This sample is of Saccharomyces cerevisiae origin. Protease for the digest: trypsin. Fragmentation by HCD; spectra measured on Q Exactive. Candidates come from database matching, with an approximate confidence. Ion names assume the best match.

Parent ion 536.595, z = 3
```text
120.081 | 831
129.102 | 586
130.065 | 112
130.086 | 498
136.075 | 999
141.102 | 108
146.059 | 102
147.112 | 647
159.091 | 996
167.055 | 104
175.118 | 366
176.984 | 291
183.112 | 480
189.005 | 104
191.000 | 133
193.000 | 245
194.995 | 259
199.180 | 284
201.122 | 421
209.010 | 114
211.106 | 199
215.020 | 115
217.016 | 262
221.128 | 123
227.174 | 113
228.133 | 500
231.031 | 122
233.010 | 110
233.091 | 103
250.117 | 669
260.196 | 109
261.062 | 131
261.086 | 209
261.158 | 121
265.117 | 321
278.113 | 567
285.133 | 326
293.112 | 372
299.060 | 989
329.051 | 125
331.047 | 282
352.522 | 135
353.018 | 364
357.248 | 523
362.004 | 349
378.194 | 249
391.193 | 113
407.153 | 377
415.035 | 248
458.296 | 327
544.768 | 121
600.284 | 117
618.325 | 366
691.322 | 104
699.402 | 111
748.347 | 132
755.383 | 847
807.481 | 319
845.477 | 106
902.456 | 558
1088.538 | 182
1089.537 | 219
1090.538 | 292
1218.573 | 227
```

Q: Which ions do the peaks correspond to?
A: [(147.112, "y1 +K"), (260.196, "y2 +I"), (357.248, "y3 +P"), (458.296, "y4 +T"), (618.325, "y5 +C[+57.0215]"), (755.383, "y6 +H"), (378.194, "y6(2+)"), (902.456, "y7 +F"), (1088.538, "y8 +W"), (544.768, "y8(2+)"), (228.133, "b2 +IN"), (391.193, "b3 +Y"), (129.102, "y1-H2O"), (130.086, "y1-NH3"), (600.284, "y9-H2O(2+)"), (211.106, "b2-NH3"), (250.117, "int(NY-CO)"), (265.117, "int(YE-CO)"), (278.113, "int(NY)"), (285.133, "int(FH)"), (293.112, "int(YE)"), (407.153, "int(NYE)"), (120.081, "imm F"), (136.075, "imm Y"), (159.091, "imm W"), (1089.537, "y8+i"), (1090.538, "y8+2i")]

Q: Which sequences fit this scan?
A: INYEWFHC[+57.0215]TPIK - 0.99

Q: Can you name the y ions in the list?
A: y1, y2, y3, y4, y5, y6, y7 and y8.

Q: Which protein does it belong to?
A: Ceramide synthase subunit LIP1 (LIP1, Q03579), residues 46 to 57.

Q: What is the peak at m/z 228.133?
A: What appears at m/z 228.133 is b2, namely the first 2 residues (IN), charge 1+.